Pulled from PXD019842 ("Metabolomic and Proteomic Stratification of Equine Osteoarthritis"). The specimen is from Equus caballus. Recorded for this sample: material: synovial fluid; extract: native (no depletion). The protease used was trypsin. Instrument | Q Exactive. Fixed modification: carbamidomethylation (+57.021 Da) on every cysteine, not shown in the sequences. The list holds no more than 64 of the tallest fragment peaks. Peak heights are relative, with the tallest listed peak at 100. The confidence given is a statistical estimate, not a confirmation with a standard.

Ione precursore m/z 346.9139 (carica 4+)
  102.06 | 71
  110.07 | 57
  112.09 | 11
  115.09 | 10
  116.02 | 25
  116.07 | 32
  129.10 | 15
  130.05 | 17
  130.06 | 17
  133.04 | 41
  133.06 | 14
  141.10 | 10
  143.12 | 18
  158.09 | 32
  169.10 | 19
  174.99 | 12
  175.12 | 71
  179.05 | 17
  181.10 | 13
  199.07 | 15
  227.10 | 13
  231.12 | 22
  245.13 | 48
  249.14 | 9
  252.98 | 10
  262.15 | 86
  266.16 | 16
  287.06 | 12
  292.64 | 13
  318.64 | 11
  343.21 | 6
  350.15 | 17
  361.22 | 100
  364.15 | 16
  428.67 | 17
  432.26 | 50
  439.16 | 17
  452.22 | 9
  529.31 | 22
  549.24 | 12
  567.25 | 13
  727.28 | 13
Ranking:
- KHGEDCEPAVSR, probability 99%
Modifications: only the fixed ones
Chemical formula: C55H89N19O21S
Bond coverage: 9 of 11
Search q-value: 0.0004
Source protein: Histidine-rich glycoprotein (hrg, A0A915VF08)
Neutral mass: 1383.626 Da
Order taken from the database: K1-H2, G3-E4
Peak annotations:
  102.06 | 71 <imm(E)>
  110.07 | 57 <imm(H)>
  112.09 | 11 <imm(R-NH3)>
  115.09 | 10 <none>
  116.02 | 25 <none>
  116.07 | 32 <none>
  129.10 | 15 <none>
  130.05 | 17 <none>
  130.06 | 17 <none>
  133.04 | 41 <imm(C(cam))>
  133.06 | 14 <none>
  141.10 | 10 <int(PA-CO)>
  143.12 | 18 <none>
  158.09 | 32 <y1-NH3>
  169.10 | 19 <int(PA)>
  174.99 | 12 <none>
  175.12 | 71 <y1>
  179.05 | 17 <none>
  181.10 | 13 <none>
  199.07 | 15 <none>
  227.10 | 13 <int(EP)>
  231.12 | 22 <none>
  245.13 | 48 <y2-NH3>
  249.14 | 9 <b2-NH3>
  252.98 | 10 <none>
  262.15 | 86 <y2>
  266.16 | 16 <b2>
  287.06 | 12 <none>
  292.64 | 13 <none>
  318.64 | 11 <none>
  343.21 | 6 <y3-H2O>
  350.15 | 17 <none>
  361.22 | 100 <y3>
  364.15 | 16 <b6++>
  428.67 | 17 <b7++>
  432.26 | 50 <y4>
  439.16 | 17 <int(HGED)>
  452.22 | 9 <b4>
  529.31 | 22 <y5>
  549.24 | 12 <b5-H2O>
  567.25 | 13 <b5>
  727.28 | 13 <b6>